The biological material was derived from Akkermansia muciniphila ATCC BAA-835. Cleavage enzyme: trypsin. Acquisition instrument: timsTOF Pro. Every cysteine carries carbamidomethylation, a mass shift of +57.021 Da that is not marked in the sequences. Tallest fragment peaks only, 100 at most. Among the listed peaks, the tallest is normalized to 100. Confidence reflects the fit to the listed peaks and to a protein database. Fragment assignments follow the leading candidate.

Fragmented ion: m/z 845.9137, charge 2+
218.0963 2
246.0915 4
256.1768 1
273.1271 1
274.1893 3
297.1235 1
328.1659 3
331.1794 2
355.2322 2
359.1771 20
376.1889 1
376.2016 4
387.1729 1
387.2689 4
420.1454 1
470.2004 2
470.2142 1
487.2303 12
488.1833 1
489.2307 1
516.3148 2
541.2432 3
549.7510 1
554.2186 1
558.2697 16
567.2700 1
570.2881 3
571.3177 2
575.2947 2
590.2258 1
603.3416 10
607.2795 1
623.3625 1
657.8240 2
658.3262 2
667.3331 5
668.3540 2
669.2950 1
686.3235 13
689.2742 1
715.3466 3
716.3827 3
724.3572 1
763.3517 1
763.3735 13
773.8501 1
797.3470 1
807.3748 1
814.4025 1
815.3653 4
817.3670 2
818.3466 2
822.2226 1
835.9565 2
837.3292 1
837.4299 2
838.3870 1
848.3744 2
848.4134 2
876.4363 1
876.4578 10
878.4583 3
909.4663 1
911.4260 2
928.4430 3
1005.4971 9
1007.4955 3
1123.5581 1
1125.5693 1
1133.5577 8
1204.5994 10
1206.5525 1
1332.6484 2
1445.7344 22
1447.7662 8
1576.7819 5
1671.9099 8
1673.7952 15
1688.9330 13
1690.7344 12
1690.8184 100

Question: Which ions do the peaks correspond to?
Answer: 274.1893 y2, 387.2689 y3, 516.3148 y4, 603.3416 y5, 763.3735 y6, 876.4578 y7, 1005.4971 y8, 1133.5577 y9, 1204.5994 y10, 1332.6484 y11, 1445.7344 y12, 1576.7819 y13, 246.0915 b2, 359.1771 b3, 487.2303 b4, 558.2697 b5, 686.3235 b6, 815.3653 b7, 928.4430 b8, 256.1768 y2-H2O, 657.8240 y11-H2O++, 658.3262 y11-NH3++, 470.2004 b4-NH3, 541.2432 b5-NH3, 669.2950 b6-NH3, 797.3470 b7-H2O, 911.4260 b8-NH3, 218.0963 a2, 331.1794 a3, 1690.8184 parent

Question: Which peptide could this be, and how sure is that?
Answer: {"NMLQAQELCSELVR": "99%"}